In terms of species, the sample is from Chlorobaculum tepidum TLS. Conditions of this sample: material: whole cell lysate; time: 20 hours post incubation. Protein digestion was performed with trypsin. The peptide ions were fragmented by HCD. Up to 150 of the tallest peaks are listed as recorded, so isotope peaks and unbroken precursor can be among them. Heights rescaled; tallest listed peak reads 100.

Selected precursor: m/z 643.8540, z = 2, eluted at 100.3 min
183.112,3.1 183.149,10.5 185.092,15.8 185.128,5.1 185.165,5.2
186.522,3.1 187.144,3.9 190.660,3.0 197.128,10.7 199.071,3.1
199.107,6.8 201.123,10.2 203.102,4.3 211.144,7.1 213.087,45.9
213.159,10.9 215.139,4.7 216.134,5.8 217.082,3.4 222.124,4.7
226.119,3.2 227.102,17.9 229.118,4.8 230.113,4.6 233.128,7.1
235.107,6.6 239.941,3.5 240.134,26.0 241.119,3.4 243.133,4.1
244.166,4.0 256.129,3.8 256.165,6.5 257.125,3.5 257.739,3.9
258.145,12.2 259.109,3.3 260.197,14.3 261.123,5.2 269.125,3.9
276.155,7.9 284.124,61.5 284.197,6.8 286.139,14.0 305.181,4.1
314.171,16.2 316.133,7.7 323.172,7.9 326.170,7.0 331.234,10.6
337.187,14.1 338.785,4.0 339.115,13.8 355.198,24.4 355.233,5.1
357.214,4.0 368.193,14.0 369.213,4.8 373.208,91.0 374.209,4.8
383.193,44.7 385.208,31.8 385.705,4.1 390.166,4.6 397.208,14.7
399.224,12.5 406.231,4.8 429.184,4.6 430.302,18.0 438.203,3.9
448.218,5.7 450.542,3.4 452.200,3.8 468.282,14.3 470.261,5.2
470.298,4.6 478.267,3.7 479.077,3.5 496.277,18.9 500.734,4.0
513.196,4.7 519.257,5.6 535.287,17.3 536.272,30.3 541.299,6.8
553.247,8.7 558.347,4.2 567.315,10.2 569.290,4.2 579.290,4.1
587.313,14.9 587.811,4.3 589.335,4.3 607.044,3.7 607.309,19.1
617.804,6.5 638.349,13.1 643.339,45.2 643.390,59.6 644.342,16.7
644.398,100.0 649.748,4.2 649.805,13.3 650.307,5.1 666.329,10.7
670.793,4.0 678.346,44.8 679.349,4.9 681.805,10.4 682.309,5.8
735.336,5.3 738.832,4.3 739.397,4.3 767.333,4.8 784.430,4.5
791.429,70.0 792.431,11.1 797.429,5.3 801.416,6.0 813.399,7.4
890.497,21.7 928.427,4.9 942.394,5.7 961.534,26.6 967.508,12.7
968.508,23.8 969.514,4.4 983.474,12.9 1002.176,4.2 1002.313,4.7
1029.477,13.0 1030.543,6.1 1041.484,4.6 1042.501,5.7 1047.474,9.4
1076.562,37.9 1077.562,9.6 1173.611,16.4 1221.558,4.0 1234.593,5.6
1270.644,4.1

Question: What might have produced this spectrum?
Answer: IPDAVIAAYPEK
Match confidence: firm

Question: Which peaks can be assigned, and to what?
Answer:
276.155 → y2 +EK
373.208 → y3 +P
536.272 → y4 +Y
607.309 → y5 +A
678.346 → y6 +A
791.429 → y7 +I
890.497 → y8 +V
961.534 → y9 +A
1076.562 → y10 +D
1173.611 → y11 +P
587.313 → y11(2+)
211.144 → b2 +IP
326.170 → b3 +D
397.208 → b4 +A
496.277 → b5 +V
258.145 → y2-H2O
355.198 → y3-H2O
478.267 → b5-H2O
183.149 → a2
369.213 → a4
468.282 → a5
256.165 → int(IAA)
284.124 → int(PDA)
284.197 → int(AVI)
286.139 → int(DAV)
355.233 → int(AVIA)
383.193 → int(PDAV)
390.166 → int(YPE)
399.224 → int(DAVI)
567.315 → int(PDAVIA)
374.209 → y3+i
587.811 → y11(2+)+i
679.349 → y6+i
792.431 → y7+i
1077.562 → y10+i

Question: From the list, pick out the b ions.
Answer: b2, b3, b4 and b5.

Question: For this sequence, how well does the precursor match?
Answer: Theoretical m/z 643.8532; mass error +1.3 ppm.

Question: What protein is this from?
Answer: Phosphoribosylglycinamide formyltransferase (purN, Q8KFK7), residues 97 to 108.